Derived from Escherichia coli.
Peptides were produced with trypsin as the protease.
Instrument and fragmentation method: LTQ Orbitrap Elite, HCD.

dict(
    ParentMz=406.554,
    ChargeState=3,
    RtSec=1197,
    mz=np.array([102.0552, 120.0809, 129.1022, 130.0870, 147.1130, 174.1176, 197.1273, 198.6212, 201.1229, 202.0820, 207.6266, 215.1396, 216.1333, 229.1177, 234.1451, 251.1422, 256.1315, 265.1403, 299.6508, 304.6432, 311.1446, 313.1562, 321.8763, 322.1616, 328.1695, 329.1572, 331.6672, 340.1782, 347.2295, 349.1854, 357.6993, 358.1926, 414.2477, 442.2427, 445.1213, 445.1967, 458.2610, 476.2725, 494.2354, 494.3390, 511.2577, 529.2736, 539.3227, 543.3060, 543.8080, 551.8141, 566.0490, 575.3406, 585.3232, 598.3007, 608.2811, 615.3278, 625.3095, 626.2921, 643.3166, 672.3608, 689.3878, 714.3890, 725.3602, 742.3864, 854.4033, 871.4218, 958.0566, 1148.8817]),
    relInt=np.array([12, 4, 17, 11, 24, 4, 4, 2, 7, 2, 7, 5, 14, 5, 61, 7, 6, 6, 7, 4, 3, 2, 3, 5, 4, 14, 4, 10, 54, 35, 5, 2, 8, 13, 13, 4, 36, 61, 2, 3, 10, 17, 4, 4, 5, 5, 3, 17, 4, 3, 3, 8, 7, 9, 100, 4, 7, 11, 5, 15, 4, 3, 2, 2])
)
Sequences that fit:
1. DGRISNVELSK (99%)
Modified residues: none; Elemental formula: C50H88N16O19; Calculated monoisotopic mass: 1216.6412 Da; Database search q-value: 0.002; Source protein: Leucine-responsive regulatory protein (lrp, P0ACJ2); Position in protein: 26-36; Observed mass: 1216.640 Da; Order taken from the database: G2-R3
Fragment ions:
102.0552 → Imm-E
129.1022 → y1-H2O
130.0870 → y1-NH3
147.1130 → y1
174.1176 → y3 2+
201.1229 → internal IS
202.0820 → internal SN
216.1333 → y2-H2O
229.1177 → internal VE
234.1451 → y2
265.1403 → b5 2+
311.1446 → b3-H2O
313.1562 → b6-H2O 2+
322.1616 → b6 2+
329.1572 → b3
347.2295 → y3
414.2477 → a4
442.2427 → b4
458.2610 → y4-H2O
476.2725 → y4
511.2577 → b5-H2O
529.2736 → b5
543.3060 → y10-NH3 2+
543.8080 → y10-NH3 2+ isotope
551.8141 → y10 2+
575.3406 → y5
615.3278 → a6
625.3095 → b6-H2O
626.2921 → b6-NH3
643.3166 → b6
672.3608 → y6-NH3
689.3878 → y6
714.3890 → a7
725.3602 → b7-NH3
742.3864 → b7
854.4033 → b8-NH3
871.4218 → b8